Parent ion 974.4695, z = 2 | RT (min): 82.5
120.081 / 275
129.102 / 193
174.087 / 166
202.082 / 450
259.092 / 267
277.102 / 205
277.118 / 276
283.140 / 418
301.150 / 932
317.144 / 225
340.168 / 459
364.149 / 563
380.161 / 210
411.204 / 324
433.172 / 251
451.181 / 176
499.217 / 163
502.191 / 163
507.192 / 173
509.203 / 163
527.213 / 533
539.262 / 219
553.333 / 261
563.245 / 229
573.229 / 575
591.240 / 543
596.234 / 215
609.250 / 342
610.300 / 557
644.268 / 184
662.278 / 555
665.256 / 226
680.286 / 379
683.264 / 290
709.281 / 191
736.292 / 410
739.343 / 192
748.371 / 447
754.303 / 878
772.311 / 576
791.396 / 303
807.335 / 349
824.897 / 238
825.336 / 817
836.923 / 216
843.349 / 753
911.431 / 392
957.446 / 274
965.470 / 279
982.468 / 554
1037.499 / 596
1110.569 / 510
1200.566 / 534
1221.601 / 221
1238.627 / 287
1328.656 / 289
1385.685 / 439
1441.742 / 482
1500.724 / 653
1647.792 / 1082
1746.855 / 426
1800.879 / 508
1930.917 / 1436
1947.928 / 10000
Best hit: NSVFDFQKAYKLTEEE (99%)
Calculated mass: 1946.9262 Da
Matched intensity: 59%
Bonds covered: 13 of 15
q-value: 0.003
From protein: Deoxyribonuclease gamma (DNASE1L3, Q13609)
Species: Homo sapiens
Neutral mass: 1946.924 Da
Assignments: 277.102 y2, 507.192 y4, 748.371 y6, 911.431 y7, 982.468 y8, 1110.569 y9, 1238.627 y10, 1385.685 y11, 1500.724 y12, 1647.792 y13, 1746.855 y14, 202.082 b2, 301.150 b3, 563.245 b5, 1037.499 b9, 1200.566 b10, 1328.656 b11, 1441.742 b12, 1800.879 b15, 259.092 y2-H2O, 1221.601 y10-NH3, 283.140 b3-H2O, 174.087 a2, 965.470 precursor-H2O²⁺, 1947.928 precursor, 120.081 immonium F

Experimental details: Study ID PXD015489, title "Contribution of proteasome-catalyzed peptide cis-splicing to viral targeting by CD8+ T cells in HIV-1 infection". The material is from Homo sapiens. Sample details: strain: CD4.221 HLA-C*03:03 transfectant; material: B cell line cells; treatment: HIV-1 NL4-3 infection; extract: HLA class I-bound peptides (W6/32 immunoprecipitation). No protease digestion was performed before the peptides were measured. Acquired on Orbitrap Fusion Lumos.